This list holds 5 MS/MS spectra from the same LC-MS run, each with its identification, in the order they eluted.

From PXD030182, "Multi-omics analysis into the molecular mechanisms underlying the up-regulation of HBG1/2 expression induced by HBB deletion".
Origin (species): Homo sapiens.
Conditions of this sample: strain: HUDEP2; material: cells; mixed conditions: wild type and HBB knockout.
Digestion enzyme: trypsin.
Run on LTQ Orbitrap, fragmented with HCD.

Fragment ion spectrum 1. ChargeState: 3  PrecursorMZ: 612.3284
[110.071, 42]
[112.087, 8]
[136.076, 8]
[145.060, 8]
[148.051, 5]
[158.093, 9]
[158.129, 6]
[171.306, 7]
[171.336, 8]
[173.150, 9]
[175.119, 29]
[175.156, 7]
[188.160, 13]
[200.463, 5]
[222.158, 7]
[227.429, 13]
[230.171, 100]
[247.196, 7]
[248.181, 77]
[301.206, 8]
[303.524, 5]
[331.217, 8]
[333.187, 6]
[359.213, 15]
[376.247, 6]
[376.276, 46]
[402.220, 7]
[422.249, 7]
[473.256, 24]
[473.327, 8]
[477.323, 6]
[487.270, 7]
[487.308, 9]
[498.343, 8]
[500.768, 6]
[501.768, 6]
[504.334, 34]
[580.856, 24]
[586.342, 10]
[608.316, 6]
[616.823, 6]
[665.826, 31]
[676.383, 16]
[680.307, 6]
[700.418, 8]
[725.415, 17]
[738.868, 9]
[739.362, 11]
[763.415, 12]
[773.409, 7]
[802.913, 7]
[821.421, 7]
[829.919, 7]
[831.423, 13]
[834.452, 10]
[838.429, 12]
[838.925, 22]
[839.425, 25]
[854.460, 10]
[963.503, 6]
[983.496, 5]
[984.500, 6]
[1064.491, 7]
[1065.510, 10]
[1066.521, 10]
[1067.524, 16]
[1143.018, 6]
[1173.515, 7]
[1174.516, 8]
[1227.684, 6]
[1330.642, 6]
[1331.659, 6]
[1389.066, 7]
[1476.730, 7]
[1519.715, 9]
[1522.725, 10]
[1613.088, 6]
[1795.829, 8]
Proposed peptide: (tmt)-ENLREEASGDQK(tmt) as its M+1 isotope [very high, 99%]
Annotated peaks: intact tag = 230.17, y1+ = 376.28, y2+ = 504.33, b10++ = 665.83, b2+ = 473.26, b4-NH3+ = 725.42, y4+ = 676.38, b1+ = 359.21, y5+ = 763.42, y6+ = 834.45, b3+ = 586.34, b5-NH3+ = 854.46, y2-NH3+ = 487.31, Imm-R-NH3 = 112.09, a1+ = 331.22, y7+ = 963.50, b6-NH3+ 13C = 984.50, b6++ = 500.77, b9++ = 608.32, b10+ = 1330.64, b6-NH3+ = 983.50

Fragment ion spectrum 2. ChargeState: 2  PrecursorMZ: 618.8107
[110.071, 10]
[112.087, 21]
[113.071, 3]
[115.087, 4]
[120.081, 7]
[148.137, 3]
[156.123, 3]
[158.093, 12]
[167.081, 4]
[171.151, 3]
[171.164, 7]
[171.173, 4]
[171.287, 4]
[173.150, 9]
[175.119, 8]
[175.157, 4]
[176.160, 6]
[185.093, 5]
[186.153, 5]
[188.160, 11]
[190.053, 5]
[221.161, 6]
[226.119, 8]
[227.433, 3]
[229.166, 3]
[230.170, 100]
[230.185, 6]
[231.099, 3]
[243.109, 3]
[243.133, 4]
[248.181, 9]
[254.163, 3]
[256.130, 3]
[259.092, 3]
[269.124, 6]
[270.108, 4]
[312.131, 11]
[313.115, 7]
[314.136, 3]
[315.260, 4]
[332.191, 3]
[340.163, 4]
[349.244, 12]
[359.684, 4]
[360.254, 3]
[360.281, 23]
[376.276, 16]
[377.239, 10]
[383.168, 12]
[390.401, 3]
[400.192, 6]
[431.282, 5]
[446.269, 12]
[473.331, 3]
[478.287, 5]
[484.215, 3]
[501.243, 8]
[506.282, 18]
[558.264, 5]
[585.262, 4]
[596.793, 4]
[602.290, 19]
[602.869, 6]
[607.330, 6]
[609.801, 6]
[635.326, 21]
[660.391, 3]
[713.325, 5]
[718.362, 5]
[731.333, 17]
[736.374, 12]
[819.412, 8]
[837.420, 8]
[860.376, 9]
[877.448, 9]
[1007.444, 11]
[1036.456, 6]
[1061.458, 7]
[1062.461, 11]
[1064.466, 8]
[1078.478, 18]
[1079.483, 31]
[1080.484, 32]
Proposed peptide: (tmt)-FEETTAD(-h2o)GR [high, 85%]
Annotated peaks: intact tag = 230.17, b3+ = 635.33, Imm-R-NH3 = 112.09, y6+ = 602.29, b2+ = 506.28, y7+ = 731.33, y4-NH3+ = 383.17, y1-NH3+ = 158.09, b4+ = 736.37, a1+ = 349.24, y3-NH3+ = 312.13, b1+ = 377.24, y8+ = 860.38, y1+ = 175.12, b5-H2O+ = 819.41, y5+ = 501.24, b5+ = 837.42, Imm-F = 120.08, a3+ = 607.33, precursor-H2O++ = 609.80, y4+ = 400.19, b4-H2O+ = 718.36, a2+ = 478.29, y7-H2O+ = 713.33, y6-NH3+ = 585.26, internal TAD(-h2o) = 270.11, y5-NH3+ = 484.22

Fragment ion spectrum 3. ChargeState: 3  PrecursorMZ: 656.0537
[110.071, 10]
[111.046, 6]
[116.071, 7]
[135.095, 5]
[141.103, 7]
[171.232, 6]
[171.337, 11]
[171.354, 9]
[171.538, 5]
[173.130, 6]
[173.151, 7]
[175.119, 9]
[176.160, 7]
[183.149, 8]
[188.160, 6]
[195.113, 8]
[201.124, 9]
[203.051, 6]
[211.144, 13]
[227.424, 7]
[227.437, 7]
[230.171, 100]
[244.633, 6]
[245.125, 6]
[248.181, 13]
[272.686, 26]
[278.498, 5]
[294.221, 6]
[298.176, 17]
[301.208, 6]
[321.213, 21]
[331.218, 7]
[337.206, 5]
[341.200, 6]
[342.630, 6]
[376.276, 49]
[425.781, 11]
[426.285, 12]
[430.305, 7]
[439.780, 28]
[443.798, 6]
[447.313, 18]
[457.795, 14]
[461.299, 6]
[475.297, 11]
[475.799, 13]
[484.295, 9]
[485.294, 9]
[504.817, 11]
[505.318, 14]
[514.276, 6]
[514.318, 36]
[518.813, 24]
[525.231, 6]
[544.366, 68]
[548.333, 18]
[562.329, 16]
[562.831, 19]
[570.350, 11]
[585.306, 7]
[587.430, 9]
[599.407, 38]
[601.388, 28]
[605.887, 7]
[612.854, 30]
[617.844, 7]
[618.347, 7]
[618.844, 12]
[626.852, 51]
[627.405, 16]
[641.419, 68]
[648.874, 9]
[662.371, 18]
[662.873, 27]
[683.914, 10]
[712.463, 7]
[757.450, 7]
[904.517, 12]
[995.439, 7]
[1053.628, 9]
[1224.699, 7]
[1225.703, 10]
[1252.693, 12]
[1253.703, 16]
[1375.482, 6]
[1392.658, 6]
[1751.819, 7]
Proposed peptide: (tmt)-K(tmt)YQASSEAPPAK(tmt) as its M+2 isotope [very high, 99%]
Annotated peaks: intact tag = 230.17, y3+ = 544.37, y4+ = 641.42, b7++ = 626.85, y1+ = 376.28, b3++ = 439.78, b8++ 13C = 662.87, y3++ = 272.69, b5++ = 518.81, y4++ = 321.21, b6++ 13C = 562.83, b8++ = 662.37, y2+ = 447.31, b6++ = 562.33, b7+ 13C = 1253.70, b4++ 13C = 475.80, b7+ = 1252.69, b7-H2O++ 13C2 = 618.84, b4++ = 475.30, a7+ 13C = 1225.70, b1+ = 587.43, a7+ = 1224.70, b7-H2O++ 13C = 618.35, b7-H2O++ = 617.84, y5+ = 712.46, b1++ = 294.22

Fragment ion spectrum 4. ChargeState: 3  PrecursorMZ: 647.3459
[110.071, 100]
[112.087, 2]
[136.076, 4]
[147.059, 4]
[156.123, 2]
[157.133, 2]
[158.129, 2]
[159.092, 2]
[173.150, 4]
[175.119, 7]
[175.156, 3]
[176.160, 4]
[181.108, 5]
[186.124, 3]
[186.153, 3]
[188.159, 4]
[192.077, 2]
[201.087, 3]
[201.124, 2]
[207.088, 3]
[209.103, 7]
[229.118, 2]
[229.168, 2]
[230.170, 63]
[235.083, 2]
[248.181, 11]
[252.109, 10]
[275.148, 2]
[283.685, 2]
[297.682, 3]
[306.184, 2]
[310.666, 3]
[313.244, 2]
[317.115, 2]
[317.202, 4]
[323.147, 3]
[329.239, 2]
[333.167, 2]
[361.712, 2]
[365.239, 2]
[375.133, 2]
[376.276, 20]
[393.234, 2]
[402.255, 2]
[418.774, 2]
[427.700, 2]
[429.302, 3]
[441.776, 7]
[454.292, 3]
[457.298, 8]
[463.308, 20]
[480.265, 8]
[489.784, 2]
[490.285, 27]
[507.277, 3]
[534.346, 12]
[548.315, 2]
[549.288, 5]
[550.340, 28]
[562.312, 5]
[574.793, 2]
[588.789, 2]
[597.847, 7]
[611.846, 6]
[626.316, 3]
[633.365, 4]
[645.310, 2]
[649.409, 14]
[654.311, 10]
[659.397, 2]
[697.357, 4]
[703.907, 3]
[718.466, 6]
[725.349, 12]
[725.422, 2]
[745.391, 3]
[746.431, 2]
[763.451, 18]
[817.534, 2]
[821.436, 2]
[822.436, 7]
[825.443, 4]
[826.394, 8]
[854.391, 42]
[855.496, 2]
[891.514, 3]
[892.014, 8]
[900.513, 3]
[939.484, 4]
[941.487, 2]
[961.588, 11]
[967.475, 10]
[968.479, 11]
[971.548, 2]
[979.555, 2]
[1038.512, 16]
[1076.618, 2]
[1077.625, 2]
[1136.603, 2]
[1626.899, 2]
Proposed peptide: [+229.1629]-SYC[+71.0371]AEIAHNVSSK[+229.1629] as its M+2 isotope [high, 90%]
Annotated peaks: Imm-H = 110.07, intact tag = 230.17, b5+ = 854.39, y3+ = 550.34, y1+ = 376.28, y2+ = 463.31, y5+ = 763.45, b7+ = 1038.51, y4+ = 649.41, b4+ = 725.35, b6+ 13C = 968.48, b3+ = 654.31, b6+ = 967.48, internal HN = 252.11, b2+ = 480.27, a5+ = 826.39, internal AH = 209.10, internal AH-CO = 181.11, b1+ = 317.20, Imm-Y = 136.08, a6+ = 939.48, a4+ = 697.36, y6+ = 900.51, internal AHN = 323.15, a3+ = 626.32, internal AE = 201.09, y5-NH3+ = 746.43, y7+ = 971.55, internal C[+71.0371]AE = 375.13, b9++ = 645.31

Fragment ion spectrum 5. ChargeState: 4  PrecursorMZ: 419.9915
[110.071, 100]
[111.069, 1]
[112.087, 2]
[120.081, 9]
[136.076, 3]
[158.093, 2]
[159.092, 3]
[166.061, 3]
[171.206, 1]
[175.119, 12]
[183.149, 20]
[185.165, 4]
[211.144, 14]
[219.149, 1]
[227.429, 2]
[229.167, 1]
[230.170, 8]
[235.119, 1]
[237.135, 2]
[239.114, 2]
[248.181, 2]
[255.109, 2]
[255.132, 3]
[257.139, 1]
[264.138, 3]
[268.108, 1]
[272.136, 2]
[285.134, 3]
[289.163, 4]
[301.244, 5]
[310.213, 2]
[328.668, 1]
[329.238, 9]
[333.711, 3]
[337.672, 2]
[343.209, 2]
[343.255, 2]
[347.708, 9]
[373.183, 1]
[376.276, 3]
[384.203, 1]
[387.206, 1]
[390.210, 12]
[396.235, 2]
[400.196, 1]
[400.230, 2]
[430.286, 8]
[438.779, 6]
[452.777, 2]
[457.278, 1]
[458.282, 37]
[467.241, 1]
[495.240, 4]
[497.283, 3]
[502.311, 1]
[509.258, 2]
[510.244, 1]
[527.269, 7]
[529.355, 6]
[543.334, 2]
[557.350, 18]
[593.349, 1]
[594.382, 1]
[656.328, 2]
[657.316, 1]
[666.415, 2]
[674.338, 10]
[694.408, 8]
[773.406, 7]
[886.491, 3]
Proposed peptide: (tmt)-VEVHPLVFHTNR [very high, 99%]
Annotated peaks: Imm-H = 110.07, b2+ = 458.28, internal PL-CO = 183.15, b3+ = 557.35, internal PL = 211.14, y1+ = 175.12, y3+ = 390.21, y5+ = 674.34, Imm-F = 120.08, b4++ = 347.71, b1+ = 329.24, b4+ = 694.41, a2+ = 430.29, intact tag = 230.17, y6+ = 773.41, y4+ = 527.27, a3+ = 529.36, a1+ = 301.24, y2+ = 289.16, y4++ = 264.14, y4-H2O++ = 255.13, internal FH = 285.13, internal LVFH = 497.28, y7+ = 886.49, y5++ = 337.67, b5++ = 396.24, y2-NH3+ = 272.14, y1-NH3+ = 158.09, y4-H2O+ = 509.26, internal PLV = 310.21, b6++ = 452.78, y5-H2O+ = 656.33, a4+ = 666.42, internal HT = 239.11, Imm-R-NH3 = 112.09, internal VH = 237.14, internal HP = 235.12, internal VFH = 384.20, y5-H2O++ = 328.67, y4-NH3+ = 510.24, internal PLVF = 457.28, y3-NH3+ = 373.18, y6++ = 387.21, b7++ = 502.31, y5-NH3+ = 657.32, internal FH-CO = 257.14